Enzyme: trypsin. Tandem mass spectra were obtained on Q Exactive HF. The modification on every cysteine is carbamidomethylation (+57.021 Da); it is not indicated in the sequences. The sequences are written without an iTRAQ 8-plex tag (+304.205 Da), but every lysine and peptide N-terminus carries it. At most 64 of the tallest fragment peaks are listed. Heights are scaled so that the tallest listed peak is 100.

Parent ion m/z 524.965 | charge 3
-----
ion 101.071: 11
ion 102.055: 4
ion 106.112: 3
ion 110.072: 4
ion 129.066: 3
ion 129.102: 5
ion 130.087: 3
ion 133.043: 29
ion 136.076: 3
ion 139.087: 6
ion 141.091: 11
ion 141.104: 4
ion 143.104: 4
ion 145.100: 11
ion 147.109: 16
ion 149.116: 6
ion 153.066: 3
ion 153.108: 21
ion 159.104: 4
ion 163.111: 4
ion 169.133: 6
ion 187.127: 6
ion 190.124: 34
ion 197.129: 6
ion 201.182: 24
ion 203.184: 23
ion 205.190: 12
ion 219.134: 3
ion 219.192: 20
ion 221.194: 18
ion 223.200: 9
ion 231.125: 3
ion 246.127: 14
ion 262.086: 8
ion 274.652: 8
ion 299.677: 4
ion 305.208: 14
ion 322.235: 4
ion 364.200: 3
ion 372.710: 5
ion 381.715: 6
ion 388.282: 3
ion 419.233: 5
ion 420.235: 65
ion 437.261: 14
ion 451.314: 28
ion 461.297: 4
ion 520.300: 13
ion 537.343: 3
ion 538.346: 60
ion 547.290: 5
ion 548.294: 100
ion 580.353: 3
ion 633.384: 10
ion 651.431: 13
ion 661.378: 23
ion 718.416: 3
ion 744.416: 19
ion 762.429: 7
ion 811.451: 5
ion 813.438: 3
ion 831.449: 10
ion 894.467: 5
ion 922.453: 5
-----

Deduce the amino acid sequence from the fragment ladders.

The precursor at m/z 524.965 with charge 3+ has a neutral mass of 1571.873 Da.

y series | from C-terminus | start H2O + H+ (19.018):
y1 451.314: +432.296 = K(+304.21)
y2 538.346: +87.032 = S
y3 651.431: +113.085 = L/I
y4 811.451: +160.020 = C(+57.02)
What is left from the last y ion to MH+: 761.43 = a stretch of undetermined residues

b-ion series, N-terminus onward, starting at 1.007 (a proton):
b1 420.235: +419.228 = D with the terminal +304.21
b2 548.294: +128.059 = Q
b3 661.378: +113.084 = L/I
b4 762.429: +101.051 = T
b5 922.453: +160.024 = C(+57.02)
Step from the last b ion to MH+ less water: 632.42 = a stretch of undetermined residues

DQITCISK is the matched peptide, and its calculated mass is 1571.880 Da. Caveat: nothing in these steps tells L from I.

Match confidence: firm, 99%
Peak assignments: y1 at 451.314, y2 at 538.346, y3 at 651.431, y4 at 811.451, b1 at 420.235, b2 at 548.294, b3 at 661.378, b4 at 762.429, b5 at 922.453, b4-H2O at 744.416, a2 at 520.300, a3 at 633.384, int(TC) at 262.086, imm(Q) at 101.071, imm(C(cam)) at 133.043, cleaved tag at 305.208